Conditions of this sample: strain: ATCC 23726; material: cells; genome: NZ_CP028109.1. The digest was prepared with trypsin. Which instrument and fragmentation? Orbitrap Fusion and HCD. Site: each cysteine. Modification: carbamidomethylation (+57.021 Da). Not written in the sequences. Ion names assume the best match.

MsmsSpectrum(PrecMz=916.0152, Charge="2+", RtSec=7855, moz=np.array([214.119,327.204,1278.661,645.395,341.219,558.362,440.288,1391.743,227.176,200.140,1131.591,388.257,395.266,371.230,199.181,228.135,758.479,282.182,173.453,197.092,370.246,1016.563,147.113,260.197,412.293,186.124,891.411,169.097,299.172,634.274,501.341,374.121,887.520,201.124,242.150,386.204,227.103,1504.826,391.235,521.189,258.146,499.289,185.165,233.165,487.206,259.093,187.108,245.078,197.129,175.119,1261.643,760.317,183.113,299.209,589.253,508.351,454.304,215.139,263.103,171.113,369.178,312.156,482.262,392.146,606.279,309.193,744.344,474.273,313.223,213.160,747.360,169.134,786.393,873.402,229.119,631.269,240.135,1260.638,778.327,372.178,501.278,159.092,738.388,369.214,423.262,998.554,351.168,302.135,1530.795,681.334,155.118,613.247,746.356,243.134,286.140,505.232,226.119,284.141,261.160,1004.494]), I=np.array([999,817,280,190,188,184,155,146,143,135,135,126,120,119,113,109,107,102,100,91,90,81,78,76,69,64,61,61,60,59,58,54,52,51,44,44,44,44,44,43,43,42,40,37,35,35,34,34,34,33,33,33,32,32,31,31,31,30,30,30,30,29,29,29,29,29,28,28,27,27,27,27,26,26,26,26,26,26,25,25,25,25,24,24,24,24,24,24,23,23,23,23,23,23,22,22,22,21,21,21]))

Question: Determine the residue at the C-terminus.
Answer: Lysine, i.e. K.

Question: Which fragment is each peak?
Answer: y1 (147.113), GL internal (171.113), LS-H2O internal (183.113), a2 (186.124), b2-NH3 (197.092), LL-CO internal (199.181), NL-CO internal (200.140), LS internal (201.124), b2 (214.119), EL-CO internal (215.139), LL internal (227.176), NL internal (228.135), IF-CO internal (233.165), LSG-H2O internal (240.135), LQ internal (242.150), EL internal (243.134), DE internal (245.078), LSG internal (258.146), EE internal (259.093), y2 (260.197), IF internal (261.160), FD internal (263.103), GLQ internal (299.172), a3 (299.209), b3-H2O (309.193), b3 (327.204), NLL internal (341.219), y3-H2O (370.246), y3-NH3 (371.230), EEL internal (372.178), DEE internal (374.121), SGLQ internal (386.204), y3 (388.257), FDE internal (392.146), a4 (412.293), b4-NH3 (423.262), b4 (440.288), NLLI internal (454.304), DEEL internal (487.206), y4 (501.341), IFDE internal (505.232), FDEE internal (521.189), y5 (558.362), y6 (645.395), y7 (758.479), y8 (887.520), y9-H2O (998.554), y9 (1016.563), y10 (1131.591), y11-NH3 (1261.643), y11 (1278.661), y12 (1391.743), y13 (1504.826)

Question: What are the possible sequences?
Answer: VNLLIFDEELSGLQLK (very high, 99%)

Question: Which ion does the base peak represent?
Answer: Ion b2 is the peak at m/z 214.119: the first 2 residues (VN), charge 1+.

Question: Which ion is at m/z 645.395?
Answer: That peak, m/z 645.395, is y6: the last 6 residues (SGLQLK), charge 1+.